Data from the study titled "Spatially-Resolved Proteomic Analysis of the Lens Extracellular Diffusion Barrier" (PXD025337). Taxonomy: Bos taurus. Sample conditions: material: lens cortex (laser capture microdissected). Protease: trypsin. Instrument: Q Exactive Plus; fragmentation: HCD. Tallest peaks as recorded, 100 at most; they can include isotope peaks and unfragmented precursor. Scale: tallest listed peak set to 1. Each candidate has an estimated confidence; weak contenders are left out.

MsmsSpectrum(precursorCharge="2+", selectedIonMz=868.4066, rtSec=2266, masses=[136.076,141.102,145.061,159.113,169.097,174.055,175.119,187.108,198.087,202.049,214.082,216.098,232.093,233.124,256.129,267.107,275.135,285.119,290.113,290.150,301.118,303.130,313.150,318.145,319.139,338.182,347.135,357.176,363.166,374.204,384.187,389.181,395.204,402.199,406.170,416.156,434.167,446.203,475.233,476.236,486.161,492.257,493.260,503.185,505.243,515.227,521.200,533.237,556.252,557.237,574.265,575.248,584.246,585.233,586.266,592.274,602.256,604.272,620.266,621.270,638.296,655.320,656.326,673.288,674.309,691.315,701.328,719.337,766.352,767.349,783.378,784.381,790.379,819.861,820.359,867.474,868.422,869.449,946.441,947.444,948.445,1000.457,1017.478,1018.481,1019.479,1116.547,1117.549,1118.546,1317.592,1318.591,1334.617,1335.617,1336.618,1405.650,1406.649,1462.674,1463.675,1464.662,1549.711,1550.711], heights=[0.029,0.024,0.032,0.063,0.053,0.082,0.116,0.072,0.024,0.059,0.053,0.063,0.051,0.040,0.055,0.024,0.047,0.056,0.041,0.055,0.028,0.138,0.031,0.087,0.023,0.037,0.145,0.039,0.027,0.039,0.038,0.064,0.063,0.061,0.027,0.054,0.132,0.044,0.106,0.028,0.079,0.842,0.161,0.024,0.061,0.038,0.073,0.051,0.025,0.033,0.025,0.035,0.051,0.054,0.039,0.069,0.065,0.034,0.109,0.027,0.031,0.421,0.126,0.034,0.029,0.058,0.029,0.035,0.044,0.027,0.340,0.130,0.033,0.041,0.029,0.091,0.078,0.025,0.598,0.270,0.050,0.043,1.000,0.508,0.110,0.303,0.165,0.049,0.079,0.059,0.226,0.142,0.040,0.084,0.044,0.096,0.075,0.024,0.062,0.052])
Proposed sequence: VSSGAW(+31.99)VAYQYPGYR - 90%
Elemental formula: C80H110N20O24
Monoisotopic mass: 1734.8002 Da
Precursor error: -0.9 ppm
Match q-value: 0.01
Protein: Beta-crystallin A2 (CRYBA2, P26444)
Protein positions: 145-159
Observed mass: 1734.799 Da
Order taken from the database: V1-S2
Marked peaks: immonium Y at 136.076 | internal SG at 145.061 | a_2 at 159.113 | b_2-H2O at 169.097 | y_1 at 175.119 | b_2 at 187.108 | internal SGA-H2O at 198.087 | internal SSG-H2O at 214.082 | internal SGA at 216.098 | internal SSG at 232.093 | b_3-H2O at 256.129 | internal AW(+31.99) at 290.113 | internal W(+31.99)V-CO at 290.150 | internal SSGA at 303.130 | b_4-H2O at 313.150 | internal W(+31.99)V at 318.145 | y_2 at 338.182 | internal GAW(+31.99) at 347.135 | internal AYQ at 363.166 | a_5 at 374.204 | b_5-H2O at 384.187 | internal AW(+31.99)V at 389.181 | y_3 at 395.204 | b_5 at 402.199 | internal SGAW(+31.99) at 434.167 | internal GAW(+31.99)V at 446.203 | y_4-NH3 at 475.233 | y_4-NH3 13C at 476.236 | y_4 at 492.257 | y_4 13C at 493.260 | a_6 at 592.274 | b_6-H2O at 602.256 | b_6 at 620.266 | b_6 13C at 621.270 | y_5-NH3 at 638.296 | y_5 at 655.320 | y_5 13C at 656.326 | b_7-H2O at 701.328 | b_7 at 719.337 | y_6-NH3 at 766.352 | y_6 at 783.378 | y_6 13C at 784.381 | b_8 at 790.379 | y_7 at 946.441 | y_7 13C at 947.444 | y_7 13C2 at 948.445 | y_8-NH3 at 1000.457 | y_8 at 1017.478 | y_8 13C at 1018.481 | y_8 13C2 at 1019.479 | y_9 at 1116.547 | y_9 13C at 1117.549 | y_9 13C2 at 1118.546 | y_10-NH3 at 1317.592 | y_10-NH3 13C at 1318.591 | y_10 at 1334.617 | y_10 13C at 1335.617 | y_10 13C2 at 1336.618 | y_11 at 1405.650 | y_11 13C at 1406.649 | y_12 at 1462.674 | y_12 13C at 1463.675 | y_13 at 1549.711 | y_13 13C at 1550.711